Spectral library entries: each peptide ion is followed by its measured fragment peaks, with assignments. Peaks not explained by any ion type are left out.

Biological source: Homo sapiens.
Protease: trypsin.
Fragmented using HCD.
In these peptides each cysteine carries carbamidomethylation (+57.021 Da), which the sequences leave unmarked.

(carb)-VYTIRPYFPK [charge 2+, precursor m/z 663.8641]
- 112.088|15 imm R-17
- 115.087|243 a1
- 120.081|230 imm F
- 129.102|238 y1-18
- 130.087|31 y1-17
- 136.076|434 imm Y
- 143.082|155 b1
- 147.113|238 y1
- 226.155|242 y2-18
- 244.166|1000 y2
- 306.145|90 b2
- 389.183|74 b3-18
- 391.234|74 y3
- 407.192|32 b3
- 408.193|38 int(PYF)
- 651.348|80 y5
- 676.379|95 b5
- 807.447|89 y6
- 908.497|28 a7
- 936.495|148 b7
- 1021.584|244 y8
- 1055.569|341 a8
- 1083.564|513 b8
- 1167.612|31 y9-17
- 1184.653|172 y9
How sure: 99%